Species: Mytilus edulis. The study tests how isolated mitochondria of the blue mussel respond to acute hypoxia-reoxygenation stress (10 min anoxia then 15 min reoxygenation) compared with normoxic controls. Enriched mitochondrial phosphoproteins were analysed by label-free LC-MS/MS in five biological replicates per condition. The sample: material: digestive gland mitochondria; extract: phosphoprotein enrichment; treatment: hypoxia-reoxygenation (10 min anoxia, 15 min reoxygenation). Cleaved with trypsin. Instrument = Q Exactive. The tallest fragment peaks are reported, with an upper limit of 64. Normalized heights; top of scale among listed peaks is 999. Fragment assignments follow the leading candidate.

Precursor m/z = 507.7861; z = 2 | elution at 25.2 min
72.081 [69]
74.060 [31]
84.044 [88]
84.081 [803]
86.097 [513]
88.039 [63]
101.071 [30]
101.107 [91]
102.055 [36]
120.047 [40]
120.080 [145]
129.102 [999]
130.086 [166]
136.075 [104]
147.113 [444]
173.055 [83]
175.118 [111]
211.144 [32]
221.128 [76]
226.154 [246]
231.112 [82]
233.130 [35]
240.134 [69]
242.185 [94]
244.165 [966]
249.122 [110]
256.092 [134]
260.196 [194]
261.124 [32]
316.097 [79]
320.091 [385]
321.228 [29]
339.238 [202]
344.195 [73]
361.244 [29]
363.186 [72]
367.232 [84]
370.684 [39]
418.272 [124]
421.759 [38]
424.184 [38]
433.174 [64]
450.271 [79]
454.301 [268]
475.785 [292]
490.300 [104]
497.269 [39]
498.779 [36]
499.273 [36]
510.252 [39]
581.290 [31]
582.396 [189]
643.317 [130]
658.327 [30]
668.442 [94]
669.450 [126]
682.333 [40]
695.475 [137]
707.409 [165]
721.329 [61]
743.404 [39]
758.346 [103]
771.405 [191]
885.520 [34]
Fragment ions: 147.113: y1 | 244.165: y2 | 454.301: y4 | 582.396: y5 | 695.475: y6 | 421.759: y7 2+ | 450.271: y8 2+ | 173.055: b2 | 320.091: b3 | 433.174: b4 | 658.327: b6 | 771.405: b7 | 129.102: y1-H2O | 130.086: y1-NH3 | 226.154: y2-H2O | 339.238: y3-H2O | 418.272: y8-CH4SO 2+ | 256.092: b3-CH4SO | 497.269: b5-CH4SO | 707.409: b7-CH4SO | 88.039: a1 | 475.785: precursor-CH4SO 2+ | 498.779: precursor-H2O 2+ | 499.273: precursor-NH3 2+ | 84.081: imm K-NH3 | 86.097: imm L/I | 101.107: imm K
Call: DGM(+15.99)IKPLPK (0.99)
Formula: C45H79N11O13S | Calculated monoisotopic mass: 1013.5580 Da | Mass error: -0.3 ppm | Bond coverage: 8 of 8 | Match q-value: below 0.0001 | Observed mass: 1013.558 Da